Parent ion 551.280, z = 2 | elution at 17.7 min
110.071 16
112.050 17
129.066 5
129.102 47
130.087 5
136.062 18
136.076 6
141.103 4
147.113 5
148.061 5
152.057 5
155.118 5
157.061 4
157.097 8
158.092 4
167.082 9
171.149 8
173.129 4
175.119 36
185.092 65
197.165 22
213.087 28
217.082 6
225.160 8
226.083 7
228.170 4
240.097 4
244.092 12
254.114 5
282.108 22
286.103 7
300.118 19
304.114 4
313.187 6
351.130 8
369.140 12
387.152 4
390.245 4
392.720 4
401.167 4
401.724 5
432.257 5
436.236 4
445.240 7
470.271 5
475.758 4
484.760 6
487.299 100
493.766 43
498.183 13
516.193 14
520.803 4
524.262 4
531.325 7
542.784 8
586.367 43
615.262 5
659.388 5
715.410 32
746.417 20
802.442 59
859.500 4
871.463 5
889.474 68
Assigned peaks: y1-NH3 at 158.092 | y1 at 175.119 | a2 at 185.092 | b2 at 213.087 | int SE at 217.082 | b3-H2O at 282.108 | int SSE-H2O at 286.103 | b3 at 300.118 | int SSE at 304.114 | int PSK at 313.187 | b4-H2O at 369.140 | b4 at 387.152 | y3 at 390.245 | y7-H2O 2+ at 392.720 | int PSSE at 401.167 | y7 2+ at 401.724 | y8-H2O 2+ at 436.236 | y8 2+ at 445.240 | y4-NH3 at 470.271 | y9-H2O 2+ at 484.760 | y4 at 487.299 | y9 2+ at 493.766 | b5-H2O at 498.183 | b5 at 516.193 | y5 at 586.367 | b6 at 615.262 | y6 at 715.410 | y7 at 802.442 | y8-H2O at 871.463 | y8 at 889.474
Peptide call: DPSSEVPSKR (almost certain, 99%)
PTMs: none
Explained intensity: 68%
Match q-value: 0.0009
Source protein: Structural maintenance of chromosomes protein 5 (SMC5, Q8IY18)
Location: 23-32
Species: Homo sapiens
Neutral mass: 1100.545 Da
Order not fixed by the main ion series: S8-K9

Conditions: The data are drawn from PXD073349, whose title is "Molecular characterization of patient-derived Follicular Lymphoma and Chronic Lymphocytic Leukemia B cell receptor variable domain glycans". The biological source of the sample is Homo sapiens. Recorded for this sample: material: B cell receptor immunoglobulin (gel band); isotype: IgM. Protease used: trypsin. Recorded on Orbitrap Exploris 480.